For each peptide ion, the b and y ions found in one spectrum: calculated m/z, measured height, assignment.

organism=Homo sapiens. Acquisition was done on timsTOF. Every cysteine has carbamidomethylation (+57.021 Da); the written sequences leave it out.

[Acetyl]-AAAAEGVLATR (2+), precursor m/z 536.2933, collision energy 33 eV
256.129: 332 b3
276.167: 130 y2
327.166: 208 b4
347.204: 208 y3
456.209: 158 b5
460.288: 340 y4
513.230: 134 b6
559.356: 225 y5
612.299: 94 b7
616.378: 868 y6
745.420: 1000 y7
816.457: 643 y8
887.495: 149 y9
897.468: 34 b10
958.532: 73 y10

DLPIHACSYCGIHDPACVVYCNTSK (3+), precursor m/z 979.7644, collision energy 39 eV
449.235: 330 y4
576.314: 546 b5
647.351: 732 b6
649.797: 1000 y11^2+
762.840: 907 b13^2+
772.329: 629 y6
775.840: 907 y13^2+
807.382: 196 b7
820.353: 526 b14^2+
868.880: 495 b15^2+
871.398: 557 y7
904.398: 660 b16^2+
984.414: 990 b17^2+
1181.490: 443 y20^2+
1250.019: 454 y21^2+
1298.587: 516 y11
1355.088: 412 y23^2+

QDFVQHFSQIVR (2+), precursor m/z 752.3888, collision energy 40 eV
391.161: 1000 b3
602.362: 440 y5
618.288: 347 b5
749.430: 407 y6
755.347: 287 b6
886.489: 347 y7
1014.548: 300 y8
1113.616: 227 y9
1117.506: 727 b9

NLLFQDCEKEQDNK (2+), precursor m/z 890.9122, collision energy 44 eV
228.134: 459 b2
341.218: 465 b3
376.183: 478 y3
488.287: 308 b4
504.241: 472 y4
633.284: 610 y5
890.421: 333 y7
891.403: 1000 b7
1148.541: 321 b9
1440.606: 57 y11

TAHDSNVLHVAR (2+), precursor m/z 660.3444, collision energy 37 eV
246.156: 269 y2
310.151: 560 b3
345.224: 403 y3
425.178: 821 b4
482.283: 784 y4
512.210: 351 b5
595.367: 642 y5
626.253: 1000 b6
694.436: 575 y6
725.321: 515 b7
808.479: 507 y7
895.511: 821 y8
975.464: 328 b9
1010.538: 500 y9
1147.597: 157 y10

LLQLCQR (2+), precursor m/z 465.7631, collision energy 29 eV
303.178: 208 y2
355.234: 251 b3
463.208: 243 y3
576.292: 541 y4
628.349: 243 b5
704.351: 1000 y5
817.435: 502 y6

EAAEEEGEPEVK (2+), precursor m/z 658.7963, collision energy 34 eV
272.124: 970 b3
375.224: 703 y3
401.167: 307 b4
472.277: 525 y4
601.319: 683 y5
658.341: 861 y6
659.252: 456 b6
787.383: 1000 y7
845.316: 337 b8
916.426: 782 y8
1045.468: 940 y9
1116.505: 248 y10

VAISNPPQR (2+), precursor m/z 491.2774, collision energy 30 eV
303.178: 652 y2
371.229: 207 b4
400.230: 498 y3
497.283: 451 y4
611.326: 779 y5
698.358: 371 y6
811.442: 1000 y7
882.479: 671 y8

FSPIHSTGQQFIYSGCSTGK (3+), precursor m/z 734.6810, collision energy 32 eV
542.265: 731 b10^2+
552.245: 657 y5
560.261: 444 y10^2+
582.303: 269 b5
609.266: 463 y6
615.799: 898 b11^2+
672.341: 843 b12^2+
696.298: 722 y7
767.354: 565 y14^2+
770.383: 287 b7
859.361: 1000 y8
955.463: 407 b9
972.445: 435 y9
984.468: 491 y18^2+
1028.465: 963 b19^2+
1230.590: 83 b11

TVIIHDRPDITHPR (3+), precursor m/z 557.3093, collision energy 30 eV
272.172: 468 y2
314.207: 236 b3
427.292: 225 b4
496.275: 222 y8^2+
510.278: 123 y4
524.283: 268 b9^2+
553.789: 310 y9^2+
622.318: 546 y10^2+
623.362: 320 y5
678.860: 574 y11^2+
679.377: 490 b6
735.402: 1000 y12^2+
738.389: 158 y6
748.404: 401 b13^2+
784.936: 306 y13^2+
835.442: 229 y7
991.543: 172 y8
1047.558: 120 b9

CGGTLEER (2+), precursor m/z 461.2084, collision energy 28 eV
218.059: 401 b2
275.081: 287 b3
304.162: 377 y2
376.129: 413 b4
433.204: 533 y3
489.213: 383 b5
546.288: 665 y4
647.336: 1000 y5
704.357: 293 y6
761.379: 305 y7